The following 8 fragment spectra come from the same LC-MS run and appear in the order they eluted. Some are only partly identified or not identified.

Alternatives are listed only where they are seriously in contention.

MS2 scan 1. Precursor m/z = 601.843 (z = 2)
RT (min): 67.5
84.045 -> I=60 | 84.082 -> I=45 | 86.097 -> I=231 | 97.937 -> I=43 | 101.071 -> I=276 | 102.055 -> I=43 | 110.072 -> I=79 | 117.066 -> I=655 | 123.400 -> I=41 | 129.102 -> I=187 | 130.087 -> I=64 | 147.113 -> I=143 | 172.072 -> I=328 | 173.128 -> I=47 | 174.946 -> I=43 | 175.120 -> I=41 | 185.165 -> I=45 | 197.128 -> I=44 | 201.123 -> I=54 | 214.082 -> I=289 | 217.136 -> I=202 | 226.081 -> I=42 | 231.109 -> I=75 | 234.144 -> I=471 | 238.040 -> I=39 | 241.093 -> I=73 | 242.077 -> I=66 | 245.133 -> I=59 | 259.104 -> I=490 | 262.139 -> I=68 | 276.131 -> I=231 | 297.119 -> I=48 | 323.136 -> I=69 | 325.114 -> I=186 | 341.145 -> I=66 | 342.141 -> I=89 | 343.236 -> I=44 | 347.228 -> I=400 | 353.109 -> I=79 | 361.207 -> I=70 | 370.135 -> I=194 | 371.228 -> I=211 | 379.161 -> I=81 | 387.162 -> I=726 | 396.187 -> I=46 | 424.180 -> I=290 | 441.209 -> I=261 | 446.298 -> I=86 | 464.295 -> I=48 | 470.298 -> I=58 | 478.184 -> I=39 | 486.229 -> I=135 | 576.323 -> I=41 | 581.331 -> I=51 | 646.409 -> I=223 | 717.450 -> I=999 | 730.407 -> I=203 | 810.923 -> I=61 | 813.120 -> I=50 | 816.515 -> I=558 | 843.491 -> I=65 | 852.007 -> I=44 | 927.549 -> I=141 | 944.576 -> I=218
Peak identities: 84.045 is immonium Q-NH3, 84.082 is immonium K-NH3, 86.097 is immonium L/I, 101.071 is immonium Q, 117.066 is a1, 129.102 is y1-H2O, 130.087 is y1-NH3, 147.113 is y1, 173.128 is internal SL-CO, 201.123 is internal SL, 231.109 is a2, 234.144 is y2, 241.093 is b2-H2O, 242.077 is b2-NH3, 259.104 is b2, 347.228 is y3, 370.135 is b3-NH3, 371.228 is internal VASL, 387.162 is b3, 446.298 is y4, 486.229 is b4, 646.409 is y6, 717.450 is y7, 816.515 is y8, 927.549 is y9-NH3, 944.576 is y9
Putative IDs:
1) (cam)-SNQVASLVISK - fair, 65%

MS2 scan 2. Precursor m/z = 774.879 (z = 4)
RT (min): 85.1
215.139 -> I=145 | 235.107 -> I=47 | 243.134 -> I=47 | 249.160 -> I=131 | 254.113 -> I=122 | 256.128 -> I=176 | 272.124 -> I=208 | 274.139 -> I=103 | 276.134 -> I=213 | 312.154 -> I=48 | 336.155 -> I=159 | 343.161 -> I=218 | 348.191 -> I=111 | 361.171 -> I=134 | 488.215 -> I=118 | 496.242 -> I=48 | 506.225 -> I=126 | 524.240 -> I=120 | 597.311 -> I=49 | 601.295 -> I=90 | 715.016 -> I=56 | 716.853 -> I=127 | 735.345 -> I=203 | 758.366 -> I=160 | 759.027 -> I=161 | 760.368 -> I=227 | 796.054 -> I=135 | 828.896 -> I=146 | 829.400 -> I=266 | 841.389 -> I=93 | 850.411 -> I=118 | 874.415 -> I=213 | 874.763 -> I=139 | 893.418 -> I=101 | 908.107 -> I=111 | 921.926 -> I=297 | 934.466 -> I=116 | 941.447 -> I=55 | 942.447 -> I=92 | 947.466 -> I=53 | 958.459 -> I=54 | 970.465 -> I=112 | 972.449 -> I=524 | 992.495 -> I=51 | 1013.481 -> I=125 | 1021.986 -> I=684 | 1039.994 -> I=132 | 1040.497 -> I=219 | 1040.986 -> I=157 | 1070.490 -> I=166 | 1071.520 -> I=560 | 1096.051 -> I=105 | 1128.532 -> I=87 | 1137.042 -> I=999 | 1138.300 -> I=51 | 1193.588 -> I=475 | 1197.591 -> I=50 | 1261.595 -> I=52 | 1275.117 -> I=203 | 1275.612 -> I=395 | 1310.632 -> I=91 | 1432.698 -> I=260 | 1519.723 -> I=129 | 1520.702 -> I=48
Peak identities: 235.107 is internal AY, 256.128 is b3-H2O, 274.139 is b3, 276.134 is internal QF, 336.155 is internal TAY, 348.191 is internal AYI, 361.171 is internal STTA, 597.311 is y4, 716.853 is y11++, 758.366 is y19+++, 760.368 is y12++, 796.054 is y20+++, 828.896 is y13++, 829.400 is y13++ isotope, 850.411 is y21+++, 893.418 is y14++, 921.926 is y15++, 941.447 is y7, 942.447 is y7 isotope, 970.465 is y25+++, 972.449 is y16++, 1013.481 is y17-NH3++, 1021.986 is y17++, 1070.490 is y8, 1071.520 is y18++, 1128.532 is y19-NH3++, 1137.042 is y19++, 1193.588 is y20++, 1275.117 is y21++, 1275.612 is y21++ isotope, 1310.632 is y22++, 1432.698 is y11, 1519.723 is y12
Putative IDs:
1) SVSTTAYIMVVTGEHSPHKEQSEQFFR at M+1 - firm, 99%
PTMs: none | Protein: Protein NDRG3 (NEMVEDRAFT_v1g247562, A7SUY2) | Location: 241-267

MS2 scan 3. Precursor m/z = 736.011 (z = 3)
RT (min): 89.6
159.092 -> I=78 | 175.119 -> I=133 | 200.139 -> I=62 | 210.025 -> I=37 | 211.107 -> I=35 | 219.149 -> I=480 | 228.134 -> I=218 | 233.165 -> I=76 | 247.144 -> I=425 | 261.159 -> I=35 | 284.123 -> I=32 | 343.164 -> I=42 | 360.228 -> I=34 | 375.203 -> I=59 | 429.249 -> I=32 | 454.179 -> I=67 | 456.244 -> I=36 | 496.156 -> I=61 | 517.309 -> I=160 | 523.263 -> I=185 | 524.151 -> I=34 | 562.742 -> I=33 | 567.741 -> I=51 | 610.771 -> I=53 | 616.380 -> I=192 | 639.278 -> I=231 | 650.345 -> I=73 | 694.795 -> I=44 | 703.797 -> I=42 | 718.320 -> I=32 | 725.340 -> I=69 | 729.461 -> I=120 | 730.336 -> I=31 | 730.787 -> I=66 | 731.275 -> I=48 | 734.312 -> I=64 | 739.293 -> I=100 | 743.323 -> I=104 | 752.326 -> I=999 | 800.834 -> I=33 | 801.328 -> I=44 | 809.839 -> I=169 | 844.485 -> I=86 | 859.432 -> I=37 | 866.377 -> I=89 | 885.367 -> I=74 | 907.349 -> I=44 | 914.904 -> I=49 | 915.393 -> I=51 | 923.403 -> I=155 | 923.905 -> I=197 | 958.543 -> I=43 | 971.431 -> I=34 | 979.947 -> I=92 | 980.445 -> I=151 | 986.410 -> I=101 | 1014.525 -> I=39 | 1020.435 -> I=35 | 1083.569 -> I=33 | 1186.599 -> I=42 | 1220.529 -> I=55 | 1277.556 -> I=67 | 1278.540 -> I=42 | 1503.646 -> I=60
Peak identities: 175.119 is y1, 200.139 is internal IN-CO, 219.149 is a2, 228.134 is internal IN, 233.165 is internal FI-CO, 247.144 is b2, 261.159 is internal FI, 284.123 is internal PEG, 343.164 is internal NLD, 360.228 is b3, 375.203 is internal FIN, 456.244 is internal INLD, 610.771 is y10++, 639.278 is y11++, 694.795 is y12-H2O++, 703.797 is y12++, 725.340 is y6, 743.323 is y13-H2O++, 752.326 is y13++, 800.834 is y14-H2O++, 801.328 is y14-NH3++, 809.839 is y14++, 866.377 is y15++, 885.367 is y7, 923.403 is y16++, 923.905 is y16++ isotope, 971.431 is y17-NH3++, 979.947 is y17++, 980.445 is y17++ isotope, 986.410 is y8, 1220.529 is y10, 1277.556 is y11, 1503.646 is y13
Putative IDs:
1) VFINLDPEGPHTC(cam)GYC(cam)GLR at M+1 - good, 90%
PTMs: carbamidomethylation on C13 and carbamidomethylation on C16

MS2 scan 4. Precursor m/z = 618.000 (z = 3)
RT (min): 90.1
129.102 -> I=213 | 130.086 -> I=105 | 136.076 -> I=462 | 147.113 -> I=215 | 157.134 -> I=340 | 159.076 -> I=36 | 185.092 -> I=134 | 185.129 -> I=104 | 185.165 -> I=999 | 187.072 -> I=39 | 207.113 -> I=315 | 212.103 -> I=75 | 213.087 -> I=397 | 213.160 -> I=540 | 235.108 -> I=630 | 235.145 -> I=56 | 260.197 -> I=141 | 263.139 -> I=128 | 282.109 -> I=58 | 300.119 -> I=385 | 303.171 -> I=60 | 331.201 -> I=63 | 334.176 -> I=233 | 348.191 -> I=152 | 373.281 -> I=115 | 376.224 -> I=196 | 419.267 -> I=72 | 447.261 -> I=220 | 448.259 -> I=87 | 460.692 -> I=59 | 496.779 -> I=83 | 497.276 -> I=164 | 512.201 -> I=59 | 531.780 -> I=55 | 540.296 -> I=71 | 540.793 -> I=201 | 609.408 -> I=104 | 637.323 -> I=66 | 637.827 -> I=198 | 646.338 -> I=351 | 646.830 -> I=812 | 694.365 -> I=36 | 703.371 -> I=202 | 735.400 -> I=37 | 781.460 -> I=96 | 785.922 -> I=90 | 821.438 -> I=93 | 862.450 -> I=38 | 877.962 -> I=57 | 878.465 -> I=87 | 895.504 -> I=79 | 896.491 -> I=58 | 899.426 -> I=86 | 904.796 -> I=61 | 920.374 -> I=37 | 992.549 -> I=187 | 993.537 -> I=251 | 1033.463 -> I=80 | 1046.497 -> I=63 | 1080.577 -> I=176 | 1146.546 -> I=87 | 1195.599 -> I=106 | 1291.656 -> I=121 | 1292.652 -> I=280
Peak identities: 129.102 is y1-H2O, 130.086 is y1-NH3, 136.076 is immonium Y, 147.113 is y1, 157.134 is internal AL-CO, 185.092 is internal SP, 185.129 is internal AL, 185.165 is a2, 207.113 is internal YA-CO, 213.087 is internal PD, 213.160 is b2, 235.108 is internal YA, 235.145 is internal VY-CO, 260.197 is y2, 263.139 is internal VY, 282.109 is internal PDS-H2O, 300.119 is internal PDS, 334.176 is internal VYA, 348.191 is internal YAL, 373.281 is y3, 376.224 is b3, 419.267 is a4, 447.261 is b4, 497.276 is y9++, 512.201 is internal PDSPD, 531.780 is y10-H2O++, 540.793 is y10++, 609.408 is y5, 637.827 is y12-H2O++, 646.830 is y12++, 694.365 is y13-H2O++, 703.371 is y13++, 781.460 is y7, 896.491 is y8, 993.537 is y9, 1080.577 is y10, 1195.599 is y11, 1292.652 is y12
Putative IDs:
1) IVYALPDSPDGN(deam)HVLLK - good, 95%
PTMs: deamidation on N12 | Protein: PurE domain-containing protein (NEMVEDRAFT_v1g142804, A7T273) | Location: 14-30

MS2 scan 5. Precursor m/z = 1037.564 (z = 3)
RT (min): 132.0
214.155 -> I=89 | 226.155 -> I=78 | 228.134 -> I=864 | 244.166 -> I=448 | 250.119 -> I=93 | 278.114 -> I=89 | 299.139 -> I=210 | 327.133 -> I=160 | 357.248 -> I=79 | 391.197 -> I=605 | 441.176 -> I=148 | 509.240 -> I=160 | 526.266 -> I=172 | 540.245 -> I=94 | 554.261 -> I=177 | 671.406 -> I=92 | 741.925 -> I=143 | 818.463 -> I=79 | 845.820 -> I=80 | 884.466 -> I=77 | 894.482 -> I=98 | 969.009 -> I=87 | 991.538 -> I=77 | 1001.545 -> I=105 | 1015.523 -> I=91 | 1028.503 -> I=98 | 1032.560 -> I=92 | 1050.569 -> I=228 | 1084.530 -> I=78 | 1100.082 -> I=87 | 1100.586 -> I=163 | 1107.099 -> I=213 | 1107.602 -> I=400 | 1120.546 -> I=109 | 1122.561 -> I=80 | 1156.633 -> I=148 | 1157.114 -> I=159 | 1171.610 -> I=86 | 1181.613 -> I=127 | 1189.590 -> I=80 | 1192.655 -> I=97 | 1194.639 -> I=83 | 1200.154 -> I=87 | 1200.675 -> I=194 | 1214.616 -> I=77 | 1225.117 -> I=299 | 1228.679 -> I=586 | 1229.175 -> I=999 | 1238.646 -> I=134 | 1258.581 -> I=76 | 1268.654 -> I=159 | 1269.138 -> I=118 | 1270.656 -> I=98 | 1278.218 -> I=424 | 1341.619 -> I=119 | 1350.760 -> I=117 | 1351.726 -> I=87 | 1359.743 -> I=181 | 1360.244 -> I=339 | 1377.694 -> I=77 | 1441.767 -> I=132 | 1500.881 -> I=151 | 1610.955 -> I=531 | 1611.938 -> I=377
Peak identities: 226.155 is y2-H2O, 228.134 is b2, 244.166 is y2, 357.248 is y3, 391.197 is b3, 441.176 is internal NYY, 526.266 is a4, 540.245 is internal NYYV, 554.261 is b4, 1050.569 is y18++, 1194.639 is y10, 1200.154 is y21++, 1228.679 is y22++, 1229.175 is y22++ isotope, 1278.218 is y23++, 1350.760 is y11, 1359.743 is y24++, 1360.244 is y24++ isotope
Putative IDs:
1) LNYYVGGEIVTIAHLDRPMYLLGYIPK at M+2 - good, 90%
PTMs: none | Protein: Coatomer subunit beta' (NEMVEDRAFT_v1g239070, A7RL77) | Location: 542-568

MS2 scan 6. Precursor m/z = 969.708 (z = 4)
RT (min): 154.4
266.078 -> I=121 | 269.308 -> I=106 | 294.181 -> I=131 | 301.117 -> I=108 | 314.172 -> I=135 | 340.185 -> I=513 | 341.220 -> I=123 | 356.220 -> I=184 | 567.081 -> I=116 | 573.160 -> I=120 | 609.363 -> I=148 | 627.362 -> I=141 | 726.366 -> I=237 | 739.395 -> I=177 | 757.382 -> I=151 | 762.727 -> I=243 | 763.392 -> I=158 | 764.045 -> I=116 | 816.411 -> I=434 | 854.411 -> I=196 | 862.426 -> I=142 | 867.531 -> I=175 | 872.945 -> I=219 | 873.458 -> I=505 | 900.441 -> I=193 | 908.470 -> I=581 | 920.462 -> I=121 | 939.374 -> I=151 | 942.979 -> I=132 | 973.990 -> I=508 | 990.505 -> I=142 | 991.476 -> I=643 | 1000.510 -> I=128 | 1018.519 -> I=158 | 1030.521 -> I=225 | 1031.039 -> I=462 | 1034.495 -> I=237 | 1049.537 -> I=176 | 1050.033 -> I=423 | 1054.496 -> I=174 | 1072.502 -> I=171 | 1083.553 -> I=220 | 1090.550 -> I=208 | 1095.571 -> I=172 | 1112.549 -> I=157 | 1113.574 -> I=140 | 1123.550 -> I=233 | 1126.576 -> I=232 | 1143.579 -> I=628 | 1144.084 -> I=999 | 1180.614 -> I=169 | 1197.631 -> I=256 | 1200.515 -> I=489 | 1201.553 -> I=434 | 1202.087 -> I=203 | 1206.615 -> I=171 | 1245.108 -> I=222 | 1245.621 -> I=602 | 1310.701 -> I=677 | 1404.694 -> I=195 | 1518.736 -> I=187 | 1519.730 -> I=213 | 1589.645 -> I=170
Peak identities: 294.181 is y2, 314.172 is internal AEL, 340.185 is internal PEL, 356.220 is b3, 726.366 is y6, 739.395 is b7, 762.727 is y20+++, 816.411 is y14++, 854.411 is y7, 872.945 is y15++, 908.470 is y16++, 973.990 is y17++, 991.476 is y8, 1030.521 is y18++, 1090.550 is y9, 1143.579 is y20++, 1144.084 is y20++ isotope, 1200.515 is b11, 1518.736 is y13, 1519.730 is y13 isotope
Putative IDs:
1) LELGPTQC(cam)GDEWSDPELMALLDAELVHQFGNNFK at M+2 - good, 90%
PTMs: carbamidomethylation on C8 | Protein: GTP cyclohydrolase 1 feedback regulatory protein (NEMVEDRAFT_v1g194136, A7SW52) | Location: 12-45

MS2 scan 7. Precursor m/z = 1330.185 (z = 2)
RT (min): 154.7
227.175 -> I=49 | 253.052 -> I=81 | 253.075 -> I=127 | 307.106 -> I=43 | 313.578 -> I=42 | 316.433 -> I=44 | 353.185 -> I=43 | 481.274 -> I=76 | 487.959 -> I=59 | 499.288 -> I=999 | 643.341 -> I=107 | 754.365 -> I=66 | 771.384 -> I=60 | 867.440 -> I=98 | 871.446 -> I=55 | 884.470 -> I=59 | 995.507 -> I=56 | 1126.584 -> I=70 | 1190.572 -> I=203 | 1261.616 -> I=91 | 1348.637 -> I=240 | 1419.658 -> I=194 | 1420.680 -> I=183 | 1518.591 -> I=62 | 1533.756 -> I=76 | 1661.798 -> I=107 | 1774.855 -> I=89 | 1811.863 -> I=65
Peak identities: 481.274 is b5-H2O, 499.288 is b5, 1190.572 is b21-H2O++, 1774.855 is y15, 1811.863 is b16
Putative IDs:
1) AQVVTDIRSNQQLENDLNLMDIK at M+2 - speculative, 30%

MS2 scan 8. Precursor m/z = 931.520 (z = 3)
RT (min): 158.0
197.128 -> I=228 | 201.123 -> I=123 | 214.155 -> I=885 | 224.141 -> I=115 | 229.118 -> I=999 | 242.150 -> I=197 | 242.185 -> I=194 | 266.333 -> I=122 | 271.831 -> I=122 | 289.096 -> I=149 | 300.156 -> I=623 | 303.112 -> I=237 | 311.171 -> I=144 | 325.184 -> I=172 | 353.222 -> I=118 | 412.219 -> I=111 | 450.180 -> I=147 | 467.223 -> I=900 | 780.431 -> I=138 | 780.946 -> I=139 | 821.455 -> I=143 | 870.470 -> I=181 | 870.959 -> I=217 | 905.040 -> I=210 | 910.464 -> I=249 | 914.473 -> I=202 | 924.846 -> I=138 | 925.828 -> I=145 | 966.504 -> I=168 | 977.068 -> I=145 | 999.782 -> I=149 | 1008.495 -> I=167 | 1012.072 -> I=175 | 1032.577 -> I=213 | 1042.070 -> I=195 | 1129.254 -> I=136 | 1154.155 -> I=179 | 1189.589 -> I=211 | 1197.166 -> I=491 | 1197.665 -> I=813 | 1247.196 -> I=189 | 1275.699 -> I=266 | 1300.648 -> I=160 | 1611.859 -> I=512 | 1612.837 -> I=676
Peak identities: 201.123 is a2, 229.118 is b2, 300.156 is b3, 412.219 is y4-H2O, 966.504 is b10-H2O, 1012.072 is y19++, 1154.155 is y22++, 1197.665 is y23++, 1247.196 is y24++
Putative IDs:
1) LDAVSGNLDVALEILEDKALVALQ(deam)GPK - tentative, 40%
2) LDAVSGNLDVALEILEDKALVALQGPK at M+1 - speculative, 5%
A deamidated peptide is hard to tell from a heavier isotope of the unmodified one.

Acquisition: Material from Nematostella vectensis was analysed. The digest was prepared with trypsin. Setup: Q Exactive, HCD.